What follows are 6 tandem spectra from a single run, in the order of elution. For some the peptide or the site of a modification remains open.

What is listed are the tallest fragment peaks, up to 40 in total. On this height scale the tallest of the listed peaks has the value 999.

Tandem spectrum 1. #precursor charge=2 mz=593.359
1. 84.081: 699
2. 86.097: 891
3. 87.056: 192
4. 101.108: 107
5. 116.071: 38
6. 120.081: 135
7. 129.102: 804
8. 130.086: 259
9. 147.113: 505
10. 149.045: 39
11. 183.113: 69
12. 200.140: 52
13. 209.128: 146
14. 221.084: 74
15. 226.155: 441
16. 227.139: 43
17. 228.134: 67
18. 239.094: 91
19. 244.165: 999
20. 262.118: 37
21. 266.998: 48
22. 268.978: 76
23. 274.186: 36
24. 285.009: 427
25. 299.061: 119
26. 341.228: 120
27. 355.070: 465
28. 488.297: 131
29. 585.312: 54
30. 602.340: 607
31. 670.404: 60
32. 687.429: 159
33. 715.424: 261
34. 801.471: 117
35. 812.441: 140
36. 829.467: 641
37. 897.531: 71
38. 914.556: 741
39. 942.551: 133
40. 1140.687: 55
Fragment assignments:
84.081	imm K-NH3
86.097	imm L/I
87.056	imm N
101.108	imm K
120.081	imm F
129.102	y1-H2O+
130.086	y1-NH3+
147.113	y1+
200.140	int NI-CO
226.155	y2-H2O+
227.139	y2-NH3+
228.134	int NI
244.165	y2+
262.118	int FN
341.228	b3+
488.297	b4+
585.312	b5-NH3+
602.340	b5+
687.429	a6+
715.424	b6+
801.471	a7+
812.441	b7-NH3+
829.467	b7+
914.556	a8+
942.551	b8+
Peptide call: RLAFNINIPK
Assignment confidence: 0.50
Also possible: RIAFNINIPK (0.50)
Leucine and isoleucine cannot be told apart here.

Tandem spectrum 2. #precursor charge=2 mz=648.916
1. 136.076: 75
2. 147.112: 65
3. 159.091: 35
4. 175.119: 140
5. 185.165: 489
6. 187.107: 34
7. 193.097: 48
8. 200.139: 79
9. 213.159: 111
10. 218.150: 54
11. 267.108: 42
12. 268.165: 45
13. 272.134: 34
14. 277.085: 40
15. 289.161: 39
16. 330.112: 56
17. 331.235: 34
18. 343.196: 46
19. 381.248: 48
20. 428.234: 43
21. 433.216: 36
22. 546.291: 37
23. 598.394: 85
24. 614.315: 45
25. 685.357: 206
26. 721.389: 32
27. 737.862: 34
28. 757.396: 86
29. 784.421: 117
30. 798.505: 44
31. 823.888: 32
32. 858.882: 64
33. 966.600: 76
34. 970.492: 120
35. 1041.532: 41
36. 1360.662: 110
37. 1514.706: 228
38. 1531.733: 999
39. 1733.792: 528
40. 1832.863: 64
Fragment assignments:
147.112	y1+
200.139	y2-H2O+
218.150	y2+
268.165	b3-NH3+
331.235	y3+
598.394	y6+
798.505	y8+
966.600	b10+
Peptide call: KGVTISLPGLIAK
Assignment confidence: 0.90
Likely co-fragmented peptide: IVSDGNGMNAWVAWRNR [z=3] - y1+ 175.119, b2+ 213.159, y2+ 289.161, y11+ 1360.662, y13+ 1531.733, y15+ 1733.792, y16+ 1832.863

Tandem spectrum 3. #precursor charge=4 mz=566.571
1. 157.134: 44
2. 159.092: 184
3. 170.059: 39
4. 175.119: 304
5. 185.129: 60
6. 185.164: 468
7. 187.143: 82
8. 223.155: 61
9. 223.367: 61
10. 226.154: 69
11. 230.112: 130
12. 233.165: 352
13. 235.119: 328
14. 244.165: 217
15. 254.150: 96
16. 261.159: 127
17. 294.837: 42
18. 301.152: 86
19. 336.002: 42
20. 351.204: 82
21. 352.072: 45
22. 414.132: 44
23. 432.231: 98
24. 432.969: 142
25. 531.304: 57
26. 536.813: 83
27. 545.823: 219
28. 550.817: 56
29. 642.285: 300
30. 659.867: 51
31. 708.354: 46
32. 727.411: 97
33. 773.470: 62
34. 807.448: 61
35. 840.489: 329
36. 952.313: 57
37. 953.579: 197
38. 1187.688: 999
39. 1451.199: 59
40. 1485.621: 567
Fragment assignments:
226.154	y2-H2O+
244.165	y2+
254.150	b3-H2O+
301.152	int TQA
536.813	y9-H2O++
545.823	y9++
659.867	y11++
727.411	y6+
807.448	y14-NH3++
840.489	y7+
953.579	y8+
1187.688	y10+
Peptide call: GTIFLTQALMPHLLTRPEPK
Assignment confidence: 0.90

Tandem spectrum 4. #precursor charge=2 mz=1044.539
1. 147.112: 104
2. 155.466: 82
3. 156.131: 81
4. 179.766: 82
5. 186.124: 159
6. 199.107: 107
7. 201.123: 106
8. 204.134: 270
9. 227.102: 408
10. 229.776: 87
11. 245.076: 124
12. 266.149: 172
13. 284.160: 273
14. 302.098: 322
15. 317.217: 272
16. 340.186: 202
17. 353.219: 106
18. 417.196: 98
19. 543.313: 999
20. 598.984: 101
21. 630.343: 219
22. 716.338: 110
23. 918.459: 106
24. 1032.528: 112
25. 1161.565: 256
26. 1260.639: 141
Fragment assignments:
147.112	y1+
186.124	y2-H2O+
199.107	int PE-CO
201.123	b2+
204.134	y2+
227.102	int PE
245.076	int DE
284.160	b3-H2O+
302.098	int DEG
317.217	y3+
340.186	int PEI
417.196	int STLD
543.313	y5+
630.343	y6+
716.338	b7+
918.459	y9+
Peptide call: LSTLDEGIVEISSNSPEIGK
Assignment confidence: 0.90

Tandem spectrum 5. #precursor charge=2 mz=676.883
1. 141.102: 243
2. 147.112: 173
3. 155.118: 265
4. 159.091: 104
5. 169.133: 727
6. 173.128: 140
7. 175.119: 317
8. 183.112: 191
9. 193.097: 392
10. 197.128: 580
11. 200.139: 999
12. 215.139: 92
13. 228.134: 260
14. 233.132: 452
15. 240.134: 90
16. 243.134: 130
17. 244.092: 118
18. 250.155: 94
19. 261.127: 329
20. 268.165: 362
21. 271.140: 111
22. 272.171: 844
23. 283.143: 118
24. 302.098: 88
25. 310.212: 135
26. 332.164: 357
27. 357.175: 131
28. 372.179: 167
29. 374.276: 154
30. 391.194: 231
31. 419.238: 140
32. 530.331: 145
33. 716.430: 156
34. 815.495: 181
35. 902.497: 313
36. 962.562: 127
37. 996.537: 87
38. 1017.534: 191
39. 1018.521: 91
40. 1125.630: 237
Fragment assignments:
147.112	y1+
200.139	a2+
228.134	b2+
271.140	int GNV
391.194	b3+
530.331	y5+
815.495	y8+
962.562	y9+
1125.630	y10+
Peptide call: NIYFATIGNVIK
Assignment confidence: 0.90

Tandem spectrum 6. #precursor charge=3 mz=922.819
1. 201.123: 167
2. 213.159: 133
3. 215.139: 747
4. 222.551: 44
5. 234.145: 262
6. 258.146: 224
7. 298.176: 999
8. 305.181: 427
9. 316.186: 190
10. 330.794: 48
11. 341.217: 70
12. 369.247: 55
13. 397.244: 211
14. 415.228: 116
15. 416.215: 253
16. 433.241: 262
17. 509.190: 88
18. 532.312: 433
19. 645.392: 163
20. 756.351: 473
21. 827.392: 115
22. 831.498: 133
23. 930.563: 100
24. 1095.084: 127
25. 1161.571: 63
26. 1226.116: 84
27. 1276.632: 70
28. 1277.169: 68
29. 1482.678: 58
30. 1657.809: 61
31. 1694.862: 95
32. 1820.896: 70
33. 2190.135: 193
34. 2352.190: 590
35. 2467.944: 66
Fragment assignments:
201.123	int TV
213.159	int VI
215.139	b2+
234.145	y2+
258.146	y5-NH3++
298.176	b3-H2O+
305.181	y3+
316.186	b3+
341.217	int IVQ
397.244	b4-H2O+
415.228	y4-H2O+
416.215	y4-NH3+
433.241	y4+
509.190	int YSEE
532.312	y5+
645.392	y6+
831.498	y8+
930.563	y9+
2352.190	y21+
Peptide call: TITVYSEEVEEALRESVSVIVQASK
Assignment confidence: 0.90

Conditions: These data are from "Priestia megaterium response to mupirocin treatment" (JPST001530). The specimen is from Priestia megaterium NBRC 15308 = ATCC 14581. Sample conditions: strain: NBRC 15308 (ATCC 14581). Protease: trypsin. The spectra were recorded on Q Exactive.